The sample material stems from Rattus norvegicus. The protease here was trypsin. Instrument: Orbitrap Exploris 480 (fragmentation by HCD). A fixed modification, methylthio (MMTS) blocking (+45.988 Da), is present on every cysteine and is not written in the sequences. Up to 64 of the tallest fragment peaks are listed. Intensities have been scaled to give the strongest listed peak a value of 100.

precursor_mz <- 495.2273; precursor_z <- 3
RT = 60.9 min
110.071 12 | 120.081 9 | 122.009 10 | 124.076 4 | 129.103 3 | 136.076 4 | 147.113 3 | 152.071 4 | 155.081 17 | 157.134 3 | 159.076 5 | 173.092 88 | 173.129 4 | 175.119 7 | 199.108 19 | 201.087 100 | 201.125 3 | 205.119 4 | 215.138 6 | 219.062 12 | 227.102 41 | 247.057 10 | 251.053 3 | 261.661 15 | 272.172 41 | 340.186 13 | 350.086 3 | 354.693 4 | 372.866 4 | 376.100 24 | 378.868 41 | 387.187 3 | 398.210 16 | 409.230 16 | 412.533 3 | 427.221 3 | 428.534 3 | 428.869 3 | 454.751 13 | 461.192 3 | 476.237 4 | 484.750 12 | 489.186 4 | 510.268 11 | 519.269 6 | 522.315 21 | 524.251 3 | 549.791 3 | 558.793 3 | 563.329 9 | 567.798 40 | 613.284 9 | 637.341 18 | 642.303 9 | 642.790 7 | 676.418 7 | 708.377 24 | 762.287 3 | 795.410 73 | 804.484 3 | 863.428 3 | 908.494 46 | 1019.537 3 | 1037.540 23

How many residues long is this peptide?
13 residues in total.

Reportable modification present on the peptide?
No modification to report.

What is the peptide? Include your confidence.
AECPELSADLHPR [99%]

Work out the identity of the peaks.
- immonium H, 110.071
- int SA, 159.076
- a2, 173.092
- int LS-28, 173.129
- y1, 175.119
- int PE-28, 199.108
- b2, 201.087
- int LS, 201.125
- y3^2+, 205.119
- int CP-28, 219.062
- int PE, 227.102
- int CP, 247.057
- y4^2+, 261.661
- y2, 272.172
- int PEL, 340.186
- b3, 350.086
- y6^2+, 354.693
- int ECP, 376.100
- y10^3+, 378.868
- int LSAD, 387.187
- y7^2+, 398.210
- y3, 409.230
- int PELS, 427.221
- y11^3+, 428.534
- y11^3+ 13C, 428.869
- y8^2+, 454.751
- int CPEL, 489.186
- y9-18^2+, 510.268
- y9^2+, 519.269
- y4, 522.315
- y10-18^2+, 558.793
- y10^2+, 567.798
- int PELSAD, 613.284
- y5, 637.341
- y11^2+, 642.303
- y6, 708.377
- y7, 795.410
- y8, 908.494
- y9, 1037.540